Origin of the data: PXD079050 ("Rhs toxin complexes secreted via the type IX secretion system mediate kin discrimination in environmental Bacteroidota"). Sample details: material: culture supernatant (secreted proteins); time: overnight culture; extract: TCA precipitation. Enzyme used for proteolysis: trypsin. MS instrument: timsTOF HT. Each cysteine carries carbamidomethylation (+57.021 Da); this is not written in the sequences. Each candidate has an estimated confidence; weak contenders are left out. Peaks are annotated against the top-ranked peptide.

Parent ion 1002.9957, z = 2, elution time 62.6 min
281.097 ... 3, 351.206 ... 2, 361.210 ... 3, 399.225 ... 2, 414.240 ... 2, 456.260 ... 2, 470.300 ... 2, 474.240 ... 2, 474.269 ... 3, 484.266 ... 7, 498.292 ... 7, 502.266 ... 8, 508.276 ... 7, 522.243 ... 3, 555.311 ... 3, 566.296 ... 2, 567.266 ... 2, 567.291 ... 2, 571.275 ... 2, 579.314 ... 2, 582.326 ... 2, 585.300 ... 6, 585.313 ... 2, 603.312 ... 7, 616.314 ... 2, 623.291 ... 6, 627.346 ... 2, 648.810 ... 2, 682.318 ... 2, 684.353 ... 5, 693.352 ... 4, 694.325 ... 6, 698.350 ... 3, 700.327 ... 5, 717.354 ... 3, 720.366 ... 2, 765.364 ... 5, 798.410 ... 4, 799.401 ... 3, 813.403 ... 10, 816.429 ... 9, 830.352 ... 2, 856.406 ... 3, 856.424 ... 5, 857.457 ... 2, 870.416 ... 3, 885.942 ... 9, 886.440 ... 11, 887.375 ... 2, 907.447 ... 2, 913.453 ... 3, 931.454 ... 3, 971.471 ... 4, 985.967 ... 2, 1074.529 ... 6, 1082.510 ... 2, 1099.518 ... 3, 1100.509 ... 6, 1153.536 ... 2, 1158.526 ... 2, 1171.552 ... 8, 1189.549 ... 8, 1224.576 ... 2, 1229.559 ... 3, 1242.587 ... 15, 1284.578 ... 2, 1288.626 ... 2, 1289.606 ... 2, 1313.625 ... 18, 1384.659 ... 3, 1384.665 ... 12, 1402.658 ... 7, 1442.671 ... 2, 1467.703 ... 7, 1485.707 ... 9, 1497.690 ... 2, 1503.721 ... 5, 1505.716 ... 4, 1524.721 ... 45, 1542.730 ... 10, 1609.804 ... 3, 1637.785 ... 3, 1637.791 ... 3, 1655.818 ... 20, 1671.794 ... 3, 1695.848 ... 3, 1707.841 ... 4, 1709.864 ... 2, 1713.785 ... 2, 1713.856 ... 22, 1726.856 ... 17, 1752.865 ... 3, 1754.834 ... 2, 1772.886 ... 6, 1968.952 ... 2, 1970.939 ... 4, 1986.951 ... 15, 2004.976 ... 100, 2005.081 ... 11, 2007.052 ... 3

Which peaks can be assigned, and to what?
361.210 = y3 +DVK, 508.276 = y4 +F, 579.314 = y5 +A, 693.352 = y6 +N, 856.424 = y7 +Y, 1074.529 = y9 +AF, 1189.549 = y10 +D, 1288.626 = y11 +V, 1402.658 = y12 +N, 1503.721 = y13 +T, 1713.856 = y15 +PL, 885.942 = y16 2+ +G, 502.266 = b5, 603.312 = b6 +T, 717.354 = b7 +N, 816.429 = b8 +V, 931.454 = b9 +D, 1497.690 = b14, 1171.552 = y10-H2O, 1384.659 = y12-H2O, 1485.707 = y13-H2O, 1695.848 = y15-H2O, 1752.865 = y16-H2O, 585.300 = b6-H2O, 700.327 = b7-NH3, 798.410 = b8-H2O, 799.401 = b8-NH3, 913.453 = b9-H2O, 474.269 = a5, 2004.976 = parent, 886.440 = y16 2+ isotope

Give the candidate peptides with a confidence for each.
SFGPLTNVDAFYNAFDVK, very strong

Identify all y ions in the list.
y3, y4, y5, y6, y7, y9, y10, y11, y12, y13, y15 and y16.